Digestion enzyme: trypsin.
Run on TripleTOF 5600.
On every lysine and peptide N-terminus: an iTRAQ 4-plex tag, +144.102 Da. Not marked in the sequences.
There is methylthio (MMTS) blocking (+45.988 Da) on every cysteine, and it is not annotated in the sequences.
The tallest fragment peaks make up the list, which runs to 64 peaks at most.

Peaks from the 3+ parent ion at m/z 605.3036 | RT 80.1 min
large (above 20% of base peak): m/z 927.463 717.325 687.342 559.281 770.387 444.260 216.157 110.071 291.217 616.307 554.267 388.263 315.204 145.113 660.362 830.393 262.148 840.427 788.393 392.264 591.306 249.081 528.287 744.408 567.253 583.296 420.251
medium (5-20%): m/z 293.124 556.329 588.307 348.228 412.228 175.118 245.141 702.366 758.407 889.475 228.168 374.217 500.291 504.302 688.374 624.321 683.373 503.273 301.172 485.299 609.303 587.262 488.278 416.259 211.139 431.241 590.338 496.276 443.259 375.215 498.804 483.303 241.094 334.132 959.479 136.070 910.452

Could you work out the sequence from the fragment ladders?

For the precursor at m/z 605.3036 in charge state 3+, the neutral mass is 1812.889 Da.

y ladder, read from the C-terminal end, beginning with water plus a proton (19.018):
y1 175.118: +156.100 = R
y2 262.148: +87.030 = S
y4 554.267: +292.119 = a gap, perhaps E + Y
y5 717.325: +163.058 = Y
y6 830.393: +113.068 = L/I
y7 927.463: +97.070 = P
Delta (MH+ - last y): 886.43 = a stretch that the mass alone does not identify

Starting from a proton (1.007), the b series reads from the N-terminus:
b? 444.260: +443.253 = a gap, perhaps L/I + W, after taking off the terminal +144.10
b? 559.281: +115.021 = D
b? 616.307: +57.026 = G
b? 687.342: +71.035 = A
b? 788.393: +101.051 = T

From b 788.393, y 927.463 and the neutral mass: 99.05 = V

Reading, N- to C-terminus: [443.253]DGATVPLY[292.119]SR (unresolved stretches are given as masses). L stands for leucine or isoleucine, which have the same mass.

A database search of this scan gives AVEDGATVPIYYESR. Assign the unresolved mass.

[iTRAQ4plex]-AVE accounts for the 443.253 gap (calc. 443.250).
YE accounts for the 292.119 gap (calc. 292.106).
Peptide mass: 1812.902 Da (calculated).

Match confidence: very high
Peak assignments: 175.118 = y1, 262.148 = y2, 416.259 = a3, 444.260 = b3, 554.267 = y4, 559.281 = b4, 591.306 = y10-NH3++, 616.307 = b5, 687.342 = b6, 717.325 = y5, 770.387 = b7-H2O, 788.393 = b7, 830.393 = y6, 927.463 = y7